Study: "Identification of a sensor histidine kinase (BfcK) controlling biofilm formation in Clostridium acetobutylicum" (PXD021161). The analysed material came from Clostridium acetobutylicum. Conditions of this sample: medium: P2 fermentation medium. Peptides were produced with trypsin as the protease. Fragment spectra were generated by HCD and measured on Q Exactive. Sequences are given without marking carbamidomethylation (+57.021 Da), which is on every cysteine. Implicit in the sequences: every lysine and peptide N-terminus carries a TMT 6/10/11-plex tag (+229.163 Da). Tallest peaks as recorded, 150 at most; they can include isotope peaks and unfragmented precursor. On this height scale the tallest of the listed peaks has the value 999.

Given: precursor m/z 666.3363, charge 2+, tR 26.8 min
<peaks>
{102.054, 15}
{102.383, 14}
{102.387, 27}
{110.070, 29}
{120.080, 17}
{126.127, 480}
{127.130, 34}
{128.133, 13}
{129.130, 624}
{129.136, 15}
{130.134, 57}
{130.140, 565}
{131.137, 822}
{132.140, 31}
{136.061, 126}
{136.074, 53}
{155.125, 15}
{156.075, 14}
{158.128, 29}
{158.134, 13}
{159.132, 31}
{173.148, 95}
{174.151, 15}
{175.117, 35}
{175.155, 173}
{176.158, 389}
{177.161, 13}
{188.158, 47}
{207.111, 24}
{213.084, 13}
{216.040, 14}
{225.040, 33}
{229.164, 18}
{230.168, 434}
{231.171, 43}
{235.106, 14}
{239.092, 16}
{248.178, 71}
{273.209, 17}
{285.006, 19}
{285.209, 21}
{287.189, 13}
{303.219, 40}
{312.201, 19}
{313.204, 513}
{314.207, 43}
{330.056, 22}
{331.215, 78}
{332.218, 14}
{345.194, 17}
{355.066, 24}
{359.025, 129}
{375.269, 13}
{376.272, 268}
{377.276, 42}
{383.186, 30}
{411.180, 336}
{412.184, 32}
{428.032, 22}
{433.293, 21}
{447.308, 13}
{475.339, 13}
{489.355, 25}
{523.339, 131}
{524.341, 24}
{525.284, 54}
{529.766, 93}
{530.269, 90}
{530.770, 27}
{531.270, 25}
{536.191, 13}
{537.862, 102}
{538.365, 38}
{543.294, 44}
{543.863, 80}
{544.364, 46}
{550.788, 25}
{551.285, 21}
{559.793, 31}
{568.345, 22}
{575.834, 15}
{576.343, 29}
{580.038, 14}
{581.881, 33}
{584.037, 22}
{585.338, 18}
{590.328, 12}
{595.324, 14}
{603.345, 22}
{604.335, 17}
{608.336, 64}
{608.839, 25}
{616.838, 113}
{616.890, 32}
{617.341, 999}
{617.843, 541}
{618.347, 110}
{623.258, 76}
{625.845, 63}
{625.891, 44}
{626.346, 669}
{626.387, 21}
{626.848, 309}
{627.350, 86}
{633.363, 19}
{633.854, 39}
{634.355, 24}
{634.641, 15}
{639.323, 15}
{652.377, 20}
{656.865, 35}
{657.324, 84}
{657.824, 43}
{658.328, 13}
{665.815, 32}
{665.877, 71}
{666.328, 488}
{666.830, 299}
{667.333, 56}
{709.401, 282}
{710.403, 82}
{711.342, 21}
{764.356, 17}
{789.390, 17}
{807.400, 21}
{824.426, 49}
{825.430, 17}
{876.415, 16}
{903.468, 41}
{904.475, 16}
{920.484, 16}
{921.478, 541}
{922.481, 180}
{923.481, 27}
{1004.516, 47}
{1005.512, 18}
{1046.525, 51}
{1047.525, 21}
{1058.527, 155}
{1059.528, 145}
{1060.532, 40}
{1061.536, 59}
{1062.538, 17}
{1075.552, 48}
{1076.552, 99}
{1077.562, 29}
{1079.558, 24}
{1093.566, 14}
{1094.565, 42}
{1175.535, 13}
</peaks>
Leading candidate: T[Phospho]PDGEFK
Estimated probability: 99%
Close rivals: nothing close
Mods: phosphorylation on T1 | Formula: C51[13C]8H93N10[15N]2O20P | Calculated monoisotopic mass: 1330.6576 Da | Precursor mass error: +0.4 ppm | Intensity explained: 58% | Bond coverage: 6 of 6 | From protein: Putative septation protein SpoVG (spoVG, Q97E91) | Residues: 52-58 | Residues the ladder does not order: none
Matched peaks:
102.054: immonium E
120.080: immonium F
126.127: reporter
127.130: reporter
128.133: reporter
129.130: reporter
129.136: reporter
130.134: reporter
130.140: reporter
131.137: reporter
132.140: reporter iso1
230.168: tag ion
231.171: tag ion iso1
376.272: y1
377.276: y1 iso1
383.186: a1
411.180: b1
412.184: b1 iso1
523.339: y2
524.341: y2 iso1
525.284: b3-H3PO4
617.341: precursor-H3PO4^2
617.843: precursor-H3PO4^2 iso1
618.347: precursor-H3PO4^2 iso2
623.258: b3
652.377: y3
657.324: precursor-H2O^2
657.824: precursor-H2O^2 iso1
658.328: precursor-H2O^2 iso2
666.328: precursor^2
666.830: precursor^2 iso1
667.333: precursor^2 iso2
709.401: y4
710.403: y4 iso1
711.342: b5-H3PO4
807.400: y5-NH3
824.426: y5
825.430: y5 iso1
903.468: y6-H2O
904.475: y6-H2O iso1
921.478: y6
922.481: y6 iso1
923.481: y6 iso2